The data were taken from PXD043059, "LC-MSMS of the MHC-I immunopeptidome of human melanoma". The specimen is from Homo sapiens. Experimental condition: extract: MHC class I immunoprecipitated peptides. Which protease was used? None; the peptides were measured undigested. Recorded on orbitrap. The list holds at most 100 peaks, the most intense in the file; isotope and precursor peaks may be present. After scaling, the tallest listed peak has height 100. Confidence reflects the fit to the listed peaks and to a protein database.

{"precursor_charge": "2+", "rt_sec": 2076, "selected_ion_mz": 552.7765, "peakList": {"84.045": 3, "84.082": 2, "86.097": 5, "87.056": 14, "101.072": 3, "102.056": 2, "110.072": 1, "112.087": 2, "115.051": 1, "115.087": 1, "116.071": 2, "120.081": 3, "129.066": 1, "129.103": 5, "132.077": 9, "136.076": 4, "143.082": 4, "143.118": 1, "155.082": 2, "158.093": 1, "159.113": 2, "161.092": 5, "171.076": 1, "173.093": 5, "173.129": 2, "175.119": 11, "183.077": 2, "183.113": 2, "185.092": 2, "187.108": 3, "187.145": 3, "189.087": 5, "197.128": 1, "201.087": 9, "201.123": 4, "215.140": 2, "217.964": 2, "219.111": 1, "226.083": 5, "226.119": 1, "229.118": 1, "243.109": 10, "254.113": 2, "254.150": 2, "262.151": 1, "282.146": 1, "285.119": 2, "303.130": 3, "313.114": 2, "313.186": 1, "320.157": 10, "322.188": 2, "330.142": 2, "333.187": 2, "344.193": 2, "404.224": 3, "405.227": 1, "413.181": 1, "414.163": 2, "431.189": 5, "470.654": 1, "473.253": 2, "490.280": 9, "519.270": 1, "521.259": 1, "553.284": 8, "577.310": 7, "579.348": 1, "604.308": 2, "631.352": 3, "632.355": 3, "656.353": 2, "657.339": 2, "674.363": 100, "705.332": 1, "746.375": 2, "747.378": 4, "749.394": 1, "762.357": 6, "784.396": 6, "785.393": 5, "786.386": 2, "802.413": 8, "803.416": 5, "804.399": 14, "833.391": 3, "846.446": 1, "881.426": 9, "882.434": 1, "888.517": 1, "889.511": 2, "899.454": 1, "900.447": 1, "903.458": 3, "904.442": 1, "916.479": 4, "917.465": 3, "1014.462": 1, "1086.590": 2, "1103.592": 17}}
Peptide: TSNQPSPAFR
Match probability: 0.99
Next best: nothing close
Theoretical neutral mass: 1103.5360 Da
Precursor error: +2.2 ppm
Matched intensity: 46%
Protein: Cell cycle progression protein 1 (CCPG1, Q9ULG6)
Precursor neutral mass: 1103.538 Da
Order taken from the database: T1-S2, P7-A8
Peak identities:
ion	m/z
y1	175.119
y2	322.188
y4	490.280
y5	577.310
y6	674.363
b2	189.087
b3	303.130
b4	431.189
y1-NH3	158.093
y4-NH3	473.253
y6-H2O	656.353
y6-NH3	657.339
b2-H2O	171.076
b3-H2O	285.119
b4-H2O	413.181
b4-NH3	414.163
a2	161.092
internal-PS	185.092
internal-QP	226.119
internal-NQ	243.109
internal-PSP	282.146
internal-SNQ	330.142
immonium Q-NH3	84.045
immonium N	87.056
immonium Q	101.072
immonium R-NH3	112.087
immonium F	120.081